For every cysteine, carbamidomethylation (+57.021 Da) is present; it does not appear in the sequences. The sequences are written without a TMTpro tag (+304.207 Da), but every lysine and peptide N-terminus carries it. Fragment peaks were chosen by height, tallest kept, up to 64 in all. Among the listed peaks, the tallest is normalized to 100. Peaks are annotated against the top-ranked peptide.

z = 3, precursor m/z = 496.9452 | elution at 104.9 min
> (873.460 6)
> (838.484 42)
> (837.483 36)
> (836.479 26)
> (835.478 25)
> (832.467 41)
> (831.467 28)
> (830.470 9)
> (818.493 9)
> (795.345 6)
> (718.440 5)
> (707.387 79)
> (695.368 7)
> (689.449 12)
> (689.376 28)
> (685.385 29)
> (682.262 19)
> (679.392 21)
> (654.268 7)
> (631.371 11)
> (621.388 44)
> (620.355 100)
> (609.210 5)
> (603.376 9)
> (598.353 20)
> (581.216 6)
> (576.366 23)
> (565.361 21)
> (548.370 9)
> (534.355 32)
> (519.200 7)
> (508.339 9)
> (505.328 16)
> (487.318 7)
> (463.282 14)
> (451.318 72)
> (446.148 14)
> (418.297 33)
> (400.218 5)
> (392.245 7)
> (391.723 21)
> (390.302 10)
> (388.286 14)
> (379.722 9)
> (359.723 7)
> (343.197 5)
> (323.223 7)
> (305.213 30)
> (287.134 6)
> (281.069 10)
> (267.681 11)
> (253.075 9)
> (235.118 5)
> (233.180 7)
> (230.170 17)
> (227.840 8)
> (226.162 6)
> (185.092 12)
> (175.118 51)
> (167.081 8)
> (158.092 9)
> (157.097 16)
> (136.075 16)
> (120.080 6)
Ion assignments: 451.32 is y_1, 226.16 is y_1 2+, 598.35 is y_2, 685.39 is y_3, 343.20 is y_3 2+, 391.72 is y_4 2+, 418.30 is b_1, 505.33 is b_2, 620.36 is b_3, 707.39 is b_4, 534.36 is y_2-CH4SO, 621.39 is y_3-CH4SO, 718.44 is y_4-CH4SO, 359.72 is y_4-CH4SO 2+, 487.32 is b_2-H2O, 689.38 is b_4-H2O, 873.46 is b_6-H2O, 390.30 is a_1, 679.39 is a_4, 305.21 is whole tag
Top hit: LSDSPSM(ox)K
Est. probability: 99%
Elemental formula: C51[13C]14H111N11[15N]4O21S
Calculated mass: 1487.8151 Da
Matched intensity: 47%
Bonds covered: 7 of 7
Neutral mass: 1487.814 Da
Order not fixed by the main ion series: none

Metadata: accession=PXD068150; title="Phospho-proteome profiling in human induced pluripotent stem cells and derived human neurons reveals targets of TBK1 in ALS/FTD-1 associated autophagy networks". Sample organism: Homo sapiens. Recorded for this sample: method: TMTpro 18-plex, Orbitrap HCD MS2. The digesting enzyme was trypsin. Fragmented using HCD.